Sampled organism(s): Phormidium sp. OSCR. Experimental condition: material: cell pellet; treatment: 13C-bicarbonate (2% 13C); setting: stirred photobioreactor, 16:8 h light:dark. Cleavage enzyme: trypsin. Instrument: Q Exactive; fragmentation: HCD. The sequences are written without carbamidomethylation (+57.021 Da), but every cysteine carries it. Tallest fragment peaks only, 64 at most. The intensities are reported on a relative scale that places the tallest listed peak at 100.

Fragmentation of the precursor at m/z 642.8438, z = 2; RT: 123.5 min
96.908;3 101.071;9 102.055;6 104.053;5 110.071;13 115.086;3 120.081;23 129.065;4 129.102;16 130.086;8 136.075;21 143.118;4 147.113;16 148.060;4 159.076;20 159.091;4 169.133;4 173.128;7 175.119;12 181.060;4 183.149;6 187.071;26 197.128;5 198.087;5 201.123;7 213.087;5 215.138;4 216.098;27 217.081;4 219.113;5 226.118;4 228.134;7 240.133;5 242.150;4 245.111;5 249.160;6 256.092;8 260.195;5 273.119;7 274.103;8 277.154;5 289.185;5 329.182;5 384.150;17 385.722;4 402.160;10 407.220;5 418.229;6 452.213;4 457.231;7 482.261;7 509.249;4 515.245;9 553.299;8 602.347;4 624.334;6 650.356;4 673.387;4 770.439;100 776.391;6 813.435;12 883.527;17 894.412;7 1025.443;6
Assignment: DASQLPAALEAAK
Estimated confidence: 99%
Mass error: +0.7 ppm
Explained intensity: 60%
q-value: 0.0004
Measured neutral mass: 1283.673 Da
Order taken from the database: D1-A2, A8-L9
Fragment assignments:
immonium Q: 101.071
immonium E: 102.055
y1-H2O: 129.102
y1-NH3: 130.086
y1: 147.113
a2: 159.076
b2: 187.071
int(SQ-H2O): 198.087
y2-NH3: 201.123
int(SQ): 216.098
int(PAA): 240.133
int(QL): 242.150
b3-H2O: 256.092
b3: 274.103
y3: 289.185
int(SQL): 329.182
b4-H2O: 384.150
y8^2: 385.722
b4: 402.160
y4: 418.229
int(PAALE): 482.261
b5: 515.245
int(PAALEA): 553.299
y6: 602.347
y7: 673.387
y8: 770.439
y9: 883.527